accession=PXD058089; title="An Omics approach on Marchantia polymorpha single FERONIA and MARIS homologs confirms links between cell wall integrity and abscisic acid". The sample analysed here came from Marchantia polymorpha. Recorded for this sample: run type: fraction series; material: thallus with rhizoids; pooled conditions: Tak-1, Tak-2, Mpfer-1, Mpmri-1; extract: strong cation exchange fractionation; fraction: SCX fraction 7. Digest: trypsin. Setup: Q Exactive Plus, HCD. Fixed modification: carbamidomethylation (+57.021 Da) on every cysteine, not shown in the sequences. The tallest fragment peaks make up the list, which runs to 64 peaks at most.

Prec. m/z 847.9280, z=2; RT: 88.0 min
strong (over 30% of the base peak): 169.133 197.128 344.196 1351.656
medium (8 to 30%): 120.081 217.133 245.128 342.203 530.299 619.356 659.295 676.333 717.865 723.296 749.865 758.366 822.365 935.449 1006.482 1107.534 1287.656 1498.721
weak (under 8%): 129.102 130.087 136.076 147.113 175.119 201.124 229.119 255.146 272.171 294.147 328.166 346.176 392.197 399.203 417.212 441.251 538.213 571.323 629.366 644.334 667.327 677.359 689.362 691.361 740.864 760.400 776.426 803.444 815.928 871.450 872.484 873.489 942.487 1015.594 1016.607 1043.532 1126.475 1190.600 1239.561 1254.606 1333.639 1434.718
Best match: PVFPFTAIVGQDEM[Oxidation]K (0.90)
Modifications: oxidation on M14 | Theoretical neutral mass: 1693.8385 Da | Mass error: +1.7 ppm | Backbone bonds with an ion: 11 of 14 | Precursor neutral mass: 1693.841 Da
Peak annotations:
* 197.128 = b2
* 169.133 = a2
* 1351.656 = y12
* 344.196 = b3
* 1287.656 = y12-CH4SO
* 749.865 = y13 2+
* 723.296 = y6
* 822.365 = y7
* 120.081 = immonium F
* 935.449 = y8
* 676.333 = y12 2+
* 1107.534 = y10
* 1006.482 = y9
* 1498.721 = y13
* 245.128 = int. FP
* 217.133 = int. FP-CO
* 659.295 = y6-CH4SO
* 717.865 = y13-CH4SO 2+
* 758.366 = y7-CH4SO
* 530.299 = int. PFTAI
* 417.212 = int. PFTA
* 129.102 = y1-H2O
* 1434.718 = y13-CH4SO
* 1254.606 = y11
* 1043.532 = y10-CH4SO
* 346.176 = int. PFT
* 294.147 = y2
* 871.450 = y8-CH4SO
* 942.487 = y9-CH4SO
* 147.113 = y1
* 629.366 = int. PFTAIV
* 667.327 = y12-H2O 2+
* 760.400 = b7
* 689.362 = b6
* 873.489 = b8
* 538.213 = y4
* 1190.600 = y11-CH4SO
* 392.197 = int. FPF
* 328.166 = int. PFT-H2O
* 441.251 = b4
* 644.334 = y12-CH4SO 2+
* 1333.639 = y12-H2O
* 740.864 = y13-H2O 2+
* 815.928 = parent-CH4SO 2+
* 130.087 = y1-NH3